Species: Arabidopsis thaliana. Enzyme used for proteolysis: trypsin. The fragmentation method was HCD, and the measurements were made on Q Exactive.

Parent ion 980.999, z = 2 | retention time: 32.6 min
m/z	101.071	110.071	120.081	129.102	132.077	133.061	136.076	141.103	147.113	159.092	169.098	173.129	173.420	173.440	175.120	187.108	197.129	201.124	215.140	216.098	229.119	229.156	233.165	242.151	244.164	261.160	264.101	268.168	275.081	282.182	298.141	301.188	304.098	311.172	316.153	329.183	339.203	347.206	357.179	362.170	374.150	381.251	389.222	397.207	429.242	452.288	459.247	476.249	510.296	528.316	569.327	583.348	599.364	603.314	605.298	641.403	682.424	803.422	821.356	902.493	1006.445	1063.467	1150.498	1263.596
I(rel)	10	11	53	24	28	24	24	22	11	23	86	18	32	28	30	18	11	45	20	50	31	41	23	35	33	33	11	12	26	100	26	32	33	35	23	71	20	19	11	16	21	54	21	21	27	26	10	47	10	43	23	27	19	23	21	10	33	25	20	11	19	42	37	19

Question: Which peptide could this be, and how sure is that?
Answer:
1. AVPAIVFLSGGQSEEEATR	strong

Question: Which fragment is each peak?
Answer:
imm. Q 101.071
imm. F 120.081
y1 175.120
b3 268.168
PAI internal 282.182
b4 339.203
y3 347.206
VPAI internal 381.251
b5 452.288
y4 476.249
PAIVF internal 528.316
y5 605.298
PAIVFL internal 641.403
y7 821.356
y9 1006.445
y10 1063.467
y11 1150.498
y12 1263.596

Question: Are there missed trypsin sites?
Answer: None were missed.